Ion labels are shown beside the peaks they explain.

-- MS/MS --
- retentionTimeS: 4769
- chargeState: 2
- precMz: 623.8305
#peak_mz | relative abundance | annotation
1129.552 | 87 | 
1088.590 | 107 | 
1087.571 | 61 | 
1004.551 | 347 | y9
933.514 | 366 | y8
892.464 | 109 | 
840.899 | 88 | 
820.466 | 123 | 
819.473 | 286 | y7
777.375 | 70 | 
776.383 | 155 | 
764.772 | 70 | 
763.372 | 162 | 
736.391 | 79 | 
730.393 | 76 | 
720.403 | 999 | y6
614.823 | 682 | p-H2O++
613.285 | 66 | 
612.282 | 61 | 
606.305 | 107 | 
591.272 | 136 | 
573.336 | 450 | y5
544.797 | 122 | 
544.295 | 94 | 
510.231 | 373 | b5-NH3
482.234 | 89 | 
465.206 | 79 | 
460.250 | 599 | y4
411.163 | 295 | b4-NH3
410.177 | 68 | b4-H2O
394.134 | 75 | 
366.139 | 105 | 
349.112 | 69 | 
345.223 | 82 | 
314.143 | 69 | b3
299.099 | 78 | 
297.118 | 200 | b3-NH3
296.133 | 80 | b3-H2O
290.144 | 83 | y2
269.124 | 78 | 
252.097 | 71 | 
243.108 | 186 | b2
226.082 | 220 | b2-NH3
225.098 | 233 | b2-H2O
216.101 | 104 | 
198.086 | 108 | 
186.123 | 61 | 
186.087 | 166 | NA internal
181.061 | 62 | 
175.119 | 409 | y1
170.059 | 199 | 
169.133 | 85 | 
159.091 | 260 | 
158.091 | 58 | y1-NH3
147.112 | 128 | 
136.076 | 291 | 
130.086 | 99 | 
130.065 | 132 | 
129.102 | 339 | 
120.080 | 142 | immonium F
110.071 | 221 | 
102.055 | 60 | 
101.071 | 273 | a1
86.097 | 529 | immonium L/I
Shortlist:
  QNANVFIGIDR, probability 0.99
Modifications: none
Calculated mass: 1245.6466 Da
Error: -0.1 ppm
Share of listed intensity explained: 60%
Source protein: 1-deoxy-D-xylulose-5-phosphate synthase (dxs, A0ABM5LYT8)
Observed mass: 1245.646 Da

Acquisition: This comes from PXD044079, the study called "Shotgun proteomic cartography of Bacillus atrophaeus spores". Organism: Bacillus atrophaeus ATCC 9372. Sample conditions: strain: ATCC 9372; material: spores; extract: SDS-PAGE single band, trypsin digest. Cleavage enzyme: trypsin. The instrument used was Q Exactive HF.